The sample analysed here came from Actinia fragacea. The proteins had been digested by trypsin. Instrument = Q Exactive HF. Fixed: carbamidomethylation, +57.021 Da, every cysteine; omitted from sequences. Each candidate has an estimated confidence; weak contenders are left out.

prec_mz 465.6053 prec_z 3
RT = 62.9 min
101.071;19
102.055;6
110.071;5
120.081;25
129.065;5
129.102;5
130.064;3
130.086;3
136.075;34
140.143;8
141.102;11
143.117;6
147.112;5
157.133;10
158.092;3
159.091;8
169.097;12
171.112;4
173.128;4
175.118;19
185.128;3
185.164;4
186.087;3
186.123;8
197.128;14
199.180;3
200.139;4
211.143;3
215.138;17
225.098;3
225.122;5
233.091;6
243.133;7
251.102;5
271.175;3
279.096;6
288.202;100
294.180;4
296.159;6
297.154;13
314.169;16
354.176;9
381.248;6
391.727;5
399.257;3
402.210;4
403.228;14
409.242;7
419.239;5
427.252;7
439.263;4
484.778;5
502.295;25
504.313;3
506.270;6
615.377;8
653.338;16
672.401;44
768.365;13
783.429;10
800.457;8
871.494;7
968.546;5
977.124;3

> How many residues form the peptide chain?
It contains 13 residues.

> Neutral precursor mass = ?
1393.794 Da, from (m/z − 1.00728) × 3.

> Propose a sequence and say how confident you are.
  EIAIPAQGIVDIR (99%)

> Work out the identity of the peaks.
| m/z | ion |
|---|---|
| 101.071 | imm. Q |
| 102.055 | a1 |
| 141.102 | internal-PA-CO |
| 143.117 | internal-GI-CO |
| 157.133 | internal-IA-CO |
| 158.092 | y1-NH3 |
| 169.097 | internal-PA |
| 171.112 | internal-GI |
| 175.118 | y1 |
| 185.128 | internal-IA |
| 186.087 | internal-QG |
| 211.143 | internal-IP |
| 215.138 | a2 |
| 225.122 | b2-H2O |
| 243.133 | b2 |
| 271.175 | y2-NH3 |
| 288.202 | y2 |
| 296.159 | b3-H2O |
| 297.154 | internal-PAQ |
| 314.169 | b3 |
| 354.176 | internal-PAQG |
| 391.727 | y7-H2O(2+) |
| 399.257 | a4 |
| 403.228 | y3 |
| 409.242 | b4-H2O |
| 427.252 | b4 |
| 484.778 | y9(2+) |
| 502.295 | y4 |
| 615.377 | y5 |
| 672.401 | y6 |
| 783.429 | y7-NH3 |
| 800.457 | y7 |
| 871.494 | y8 |
| 968.546 | y9 |